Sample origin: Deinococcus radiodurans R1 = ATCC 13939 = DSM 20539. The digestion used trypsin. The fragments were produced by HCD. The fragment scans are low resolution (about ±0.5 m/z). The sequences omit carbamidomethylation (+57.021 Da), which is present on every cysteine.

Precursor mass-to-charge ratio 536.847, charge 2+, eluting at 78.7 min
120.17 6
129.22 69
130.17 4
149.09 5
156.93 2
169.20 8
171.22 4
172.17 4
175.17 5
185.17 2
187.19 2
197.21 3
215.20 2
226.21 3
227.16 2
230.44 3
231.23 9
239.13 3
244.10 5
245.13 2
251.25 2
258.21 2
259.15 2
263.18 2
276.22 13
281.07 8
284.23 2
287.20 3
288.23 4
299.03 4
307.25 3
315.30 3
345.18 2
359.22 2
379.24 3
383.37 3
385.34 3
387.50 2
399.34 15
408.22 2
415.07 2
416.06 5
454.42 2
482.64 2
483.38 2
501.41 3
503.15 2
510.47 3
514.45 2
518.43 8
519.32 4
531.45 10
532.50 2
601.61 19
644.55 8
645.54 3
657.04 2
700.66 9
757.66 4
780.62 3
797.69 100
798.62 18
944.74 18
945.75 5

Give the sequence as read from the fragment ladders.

The precursor at m/z 536.847, charge 2+, has a neutral mass of 1071.679 Da.

y ions, from the C-terminus, starting at water plus a proton (19.018):
y1 175.17: +156.15 = R
y2 288.23: +113.06 = L/I
y4 514.45: +226.22 = a mass that would fit E + P, or L/I + L/I
y5 601.61: +87.16 = S
y6 700.66: +99.05 = V
y7 797.69: +97.03 = P
y8 944.74: +147.05 = F
From the final y ion to the full peptide (MH+): 127.95 = K/Q

Partial sequence: (K/Q)FPVS[gap 226.22]LR. Read L as L or I.

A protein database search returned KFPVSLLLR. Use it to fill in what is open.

226.22 Da is LL, whose residues add up to 226.168.
The peptide's calculated mass is 1071.680 Da.

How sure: firm, 99%
Fragment annotation: y1+ at 175.17 | y2+ at 288.23 | y4+ at 514.45 | y5+ at 601.61 | y6+ at 700.66 | y7+ at 797.69 | y7++ at 399.34 | y8+ at 944.74 | b2+ at 276.22 | y3-H2O+ at 383.37 | y7-NH3+ at 780.62 | b4-H2O+ at 454.42 | a5+ at 531.45 | Imm-F at 120.17 | y7+ iso1 at 798.62 | y8+ iso1 at 945.75